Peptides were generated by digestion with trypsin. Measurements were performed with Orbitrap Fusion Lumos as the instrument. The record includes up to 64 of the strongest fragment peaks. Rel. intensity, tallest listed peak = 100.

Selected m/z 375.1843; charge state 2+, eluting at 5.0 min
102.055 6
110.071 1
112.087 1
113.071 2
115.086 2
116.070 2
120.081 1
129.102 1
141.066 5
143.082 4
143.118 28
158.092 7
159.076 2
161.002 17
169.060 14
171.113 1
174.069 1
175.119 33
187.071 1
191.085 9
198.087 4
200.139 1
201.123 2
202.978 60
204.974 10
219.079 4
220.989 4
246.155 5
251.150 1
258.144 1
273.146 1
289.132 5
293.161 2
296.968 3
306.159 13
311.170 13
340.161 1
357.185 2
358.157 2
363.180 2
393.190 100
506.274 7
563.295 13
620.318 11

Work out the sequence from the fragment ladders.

Since the precursor at m/z 375.1843 has charge 2+, its neutral mass is 748.354 Da.

y fragments, read from the C-terminus, starting with one water and one proton (19.018):
y1 175.119: +156.101 = R
y2 306.159: +131.040 = M
y3 393.190: +87.031 = S
y4 506.274: +113.084 = L/I
y5 563.295: +57.021 = G
y6 620.318: +57.023 = G
Delta (MH+ - last y): 129.04 = E

The peptide comes out as EGGISMR, calculated mass 748.354 Da. Note that the steps do not separate L from I.

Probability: 99%
Ions assigned:
- a1, 102.055
- imm(R-17), 112.087
- GI-28 internal, 143.118
- y1-17, 158.092
- a2, 159.076
- b2-18, 169.060
- GI internal, 171.113
- y1, 175.119
- b2, 187.071
- SM-28 internal, 191.085
- IS internal, 201.123
- SM internal, 219.079
- GIS internal, 258.144
- y5-18^2, 273.146
- y2-17, 289.132
- y2, 306.159
- y3, 393.190
- y4, 506.274
- y5, 563.295
- y6, 620.318